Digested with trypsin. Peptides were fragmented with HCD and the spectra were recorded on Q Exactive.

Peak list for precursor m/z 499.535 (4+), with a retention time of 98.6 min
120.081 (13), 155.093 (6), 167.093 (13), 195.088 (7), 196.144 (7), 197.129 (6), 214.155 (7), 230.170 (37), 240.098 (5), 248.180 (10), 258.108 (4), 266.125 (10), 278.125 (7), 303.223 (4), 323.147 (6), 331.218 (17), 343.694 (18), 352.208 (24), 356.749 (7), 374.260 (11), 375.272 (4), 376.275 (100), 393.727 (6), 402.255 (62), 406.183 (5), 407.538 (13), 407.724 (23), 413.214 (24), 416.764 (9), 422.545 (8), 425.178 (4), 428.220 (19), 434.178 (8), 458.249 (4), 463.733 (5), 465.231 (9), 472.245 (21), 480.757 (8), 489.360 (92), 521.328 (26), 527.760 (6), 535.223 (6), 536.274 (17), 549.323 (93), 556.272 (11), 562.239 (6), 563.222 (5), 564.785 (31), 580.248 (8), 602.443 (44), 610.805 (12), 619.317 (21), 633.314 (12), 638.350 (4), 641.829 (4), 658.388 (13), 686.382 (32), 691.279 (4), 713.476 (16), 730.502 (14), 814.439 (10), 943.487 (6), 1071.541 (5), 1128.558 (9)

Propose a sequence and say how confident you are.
{"[TMT6plex]-TAFHQEQGHQLLK[TMT6plex]": "99%"}

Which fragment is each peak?
Imm-F (120.081), GH-CO internal (167.093), GH internal (195.088), whole tag (230.170), QE-H2O internal (240.098), QE internal (258.108), HQ internal (266.125), a1 (303.223), QGH internal (323.147), b1 (331.218), b4++ (343.694), a2 (374.260), y1 (376.275), b2 (402.255), b5++ (407.724), b9+++ (422.545), b6-NH3++ (463.733), b10+++ (465.231), b6++ (472.245), y2 (489.360), a3 (521.328), b7-NH3++ (527.760), b7++ (536.274), b3 (549.323), b8-NH3++ (556.272), b8++ (564.785), y3 (602.443), b9++ (633.314), a4 (658.388), b4 (686.382), y4-NH3 (713.476), y4 (730.502), b5 (814.439), b6 (943.487), b7 (1071.541), b8 (1128.558)

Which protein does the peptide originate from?
Thiopurine S-methyltransferase (TPMT, P51580), residues 38 to 50.

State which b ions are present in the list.
b1, b2, b3, b4, b5, b6, b7, b8, b9 and b10.